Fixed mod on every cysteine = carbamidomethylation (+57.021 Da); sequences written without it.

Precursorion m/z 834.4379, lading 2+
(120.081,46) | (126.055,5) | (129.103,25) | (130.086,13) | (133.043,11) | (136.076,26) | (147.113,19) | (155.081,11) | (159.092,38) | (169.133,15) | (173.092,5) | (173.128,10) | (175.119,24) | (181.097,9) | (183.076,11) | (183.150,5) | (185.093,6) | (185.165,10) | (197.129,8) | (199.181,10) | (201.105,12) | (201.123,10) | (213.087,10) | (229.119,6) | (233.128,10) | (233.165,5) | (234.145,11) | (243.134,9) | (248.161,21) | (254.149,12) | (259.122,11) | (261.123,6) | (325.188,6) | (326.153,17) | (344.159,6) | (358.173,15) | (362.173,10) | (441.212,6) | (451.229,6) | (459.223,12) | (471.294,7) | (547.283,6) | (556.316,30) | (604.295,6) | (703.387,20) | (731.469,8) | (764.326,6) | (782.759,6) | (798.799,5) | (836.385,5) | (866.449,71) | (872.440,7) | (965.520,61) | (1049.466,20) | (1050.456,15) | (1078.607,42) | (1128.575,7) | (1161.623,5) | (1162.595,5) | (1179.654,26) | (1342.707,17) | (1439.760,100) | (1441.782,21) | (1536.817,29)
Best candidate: MPPYTIVYFPVQGR
Confidence: very strong, 99%
PTMs: none
Formula: C80H118N18O19S
Calculated monoisotopic mass: 1666.8541 Da
Precursor error: +4.3 ppm
Share of listed intensity explained: 59%
Bonds covered: 10 of 13
Interpreted peaks: [(120.081, "F immonium"), (136.076, "Y immonium"), (169.133, "internal-PV-CO"), (175.119, "y1"), (197.129, "internal-PV"), (201.105, "a2"), (233.128, "internal-PY-CO"), (261.123, "internal-PY"), (325.188, "internal-PVQ"), (326.153, "b3"), (344.159, "internal-PYT-H2O"), (358.173, "internal-PPY"), (362.173, "internal-PYT"), (459.223, "internal-PPYT"), (556.316, "y5"), (703.387, "y6"), (866.449, "y7"), (965.520, "y8"), (1078.607, "y9"), (1161.623, "y10-H2O"), (1179.654, "y10"), (1342.707, "y11"), (1439.760, "y12"), (1536.817, "y13")]

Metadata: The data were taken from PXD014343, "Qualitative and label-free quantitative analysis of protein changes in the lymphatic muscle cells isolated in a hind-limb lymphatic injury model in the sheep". Species of origin: Ovis aries. Sample conditions: material: primary lymphatic muscle cells (cultured); medium: DMEM high glucose with 10% fetal bovine serum; pooling: cells pooled from three sheep by leg of origin. Proteins were proteolysed with trypsin. For these measurements the instrument was Q Exactive.